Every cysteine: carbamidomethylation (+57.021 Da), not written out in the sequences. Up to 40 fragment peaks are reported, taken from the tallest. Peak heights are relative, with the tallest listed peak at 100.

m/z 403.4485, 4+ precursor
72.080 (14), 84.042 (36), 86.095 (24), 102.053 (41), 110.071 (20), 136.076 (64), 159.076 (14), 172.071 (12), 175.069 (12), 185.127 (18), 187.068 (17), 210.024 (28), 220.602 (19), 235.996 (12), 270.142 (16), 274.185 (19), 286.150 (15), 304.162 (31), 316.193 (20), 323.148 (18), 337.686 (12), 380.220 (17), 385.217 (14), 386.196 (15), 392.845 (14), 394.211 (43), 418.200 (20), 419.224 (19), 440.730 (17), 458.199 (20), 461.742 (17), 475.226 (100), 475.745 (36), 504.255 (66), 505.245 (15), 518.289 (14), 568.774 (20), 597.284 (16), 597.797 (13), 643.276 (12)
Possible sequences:
1. HKEHIAAYGEGNER [probable]
Mods: none; Theoretical neutral mass: 1609.7597 Da; Mass error: +3.2 ppm; Share of listed intensity explained: 61%; Cleavages seen: 6 of 13; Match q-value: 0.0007; Observed mass: 1609.765 Da; Order not fixed by the main ion series: H1-A7, E13-R14
Assigned peaks:
- imm(L/I), 86.095
- imm(E), 102.053
- imm(H), 110.071
- imm(Y), 136.076
- internal GN, 172.071
- internal IA, 185.127
- y2-H2O, 286.150
- y2, 304.162
- b7++, 394.211
- y3, 418.200
- internal IAAY, 419.224
- y4-NH3, 458.199
- y4, 475.226
- b8++, 475.745
- b9++, 504.255
- b10++, 568.774
- b11++, 597.284
- y6-H2O, 643.276

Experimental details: Source species: Morus alba. Sample conditions: material: suspension culture cells; extract: total protein, phenol extraction, tryptic digest. The protease here was trypsin. Mass spectrometer: 6550 iFunnel Q-TOF LC/MS. Fragmentation method: CID.